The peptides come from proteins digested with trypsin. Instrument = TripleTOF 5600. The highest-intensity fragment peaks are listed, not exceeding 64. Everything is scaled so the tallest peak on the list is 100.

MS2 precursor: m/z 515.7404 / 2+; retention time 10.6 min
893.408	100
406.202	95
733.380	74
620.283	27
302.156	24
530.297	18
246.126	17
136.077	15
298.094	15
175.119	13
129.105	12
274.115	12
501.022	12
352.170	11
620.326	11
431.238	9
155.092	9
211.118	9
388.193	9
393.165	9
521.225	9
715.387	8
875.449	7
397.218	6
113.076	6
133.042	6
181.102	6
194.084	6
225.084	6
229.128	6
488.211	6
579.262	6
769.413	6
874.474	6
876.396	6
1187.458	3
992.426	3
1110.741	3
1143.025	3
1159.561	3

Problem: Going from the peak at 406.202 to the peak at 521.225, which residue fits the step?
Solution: The residue mass of aspartate (D) is 115.027, which matches the gap of 115.023.

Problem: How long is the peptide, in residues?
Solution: The peptide is 9 residues long.

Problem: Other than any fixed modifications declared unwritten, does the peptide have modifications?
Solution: Yes, report carbamidomethylation on C2.

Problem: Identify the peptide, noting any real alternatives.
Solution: {"HC(+57.02)IVDSGSR": 0.99}

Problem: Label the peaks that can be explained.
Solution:
175.12 y1
406.20 y4
521.23 y5
733.38 y7
893.41 y8
298.09 b2
388.19 y4-H2O
393.17 b3-H2O
488.21 internal C(+57.02)IVD
133.04 Imm-C(cam)

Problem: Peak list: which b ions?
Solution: b2.

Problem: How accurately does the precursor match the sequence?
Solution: The theoretical m/z is 515.7404, which gives an error of +0.1 ppm.

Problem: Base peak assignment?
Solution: m/z: 893.408 | Ion: y8 | Description: the last 8 residues (CIVDSGSR), charge 1+